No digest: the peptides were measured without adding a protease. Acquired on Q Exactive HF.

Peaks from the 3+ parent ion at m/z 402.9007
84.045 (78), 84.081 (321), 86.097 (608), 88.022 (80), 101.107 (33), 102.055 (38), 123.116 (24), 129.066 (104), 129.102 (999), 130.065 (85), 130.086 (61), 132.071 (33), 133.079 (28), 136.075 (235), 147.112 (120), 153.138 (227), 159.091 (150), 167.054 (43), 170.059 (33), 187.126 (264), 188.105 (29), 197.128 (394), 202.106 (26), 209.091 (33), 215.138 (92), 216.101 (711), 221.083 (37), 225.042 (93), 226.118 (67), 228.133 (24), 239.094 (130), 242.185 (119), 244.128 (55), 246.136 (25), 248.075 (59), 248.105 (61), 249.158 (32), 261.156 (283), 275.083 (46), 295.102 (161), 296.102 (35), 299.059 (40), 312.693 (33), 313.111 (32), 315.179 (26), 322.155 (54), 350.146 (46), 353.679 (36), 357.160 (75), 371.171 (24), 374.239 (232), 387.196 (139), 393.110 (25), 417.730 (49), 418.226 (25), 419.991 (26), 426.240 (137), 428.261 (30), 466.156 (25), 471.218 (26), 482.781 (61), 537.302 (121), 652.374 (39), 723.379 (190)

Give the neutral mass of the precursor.
M = (m/z − 1.00728) × 3 = 1205.680 Da.

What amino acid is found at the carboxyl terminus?
Lysine, K.

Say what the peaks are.
147.112 y1 +K; 261.156 y2 +N; 374.239 y3 +L; 537.302 y4 +Y; 723.379 y5 +W; 426.240 y6²⁺ +K; 482.781 y7²⁺ +L; 129.102 y1-H2O; 130.086 y1-NH3; 244.128 y2-NH3; 353.679 y5-NH3²⁺; 417.730 y6-NH3²⁺; 652.374 b5-H2O; 102.055 a1; 215.138 a2; 428.261 internal-LKW; 84.045 imm(E-H2O); 84.081 imm(K-NH3); 86.097 imm(L/I); 101.107 imm(K); 136.075 imm(Y); 159.091 imm(W)

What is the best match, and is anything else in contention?
EILKWYLNK
Confidence: high

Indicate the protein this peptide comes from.
ATP-dependent zinc metalloprotease YME1L1 (YME1L1, Q96TA2), residues 514 to 522.

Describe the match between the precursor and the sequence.
Compared with the calculated m/z (402.9009), the error amounts to -0.5 ppm.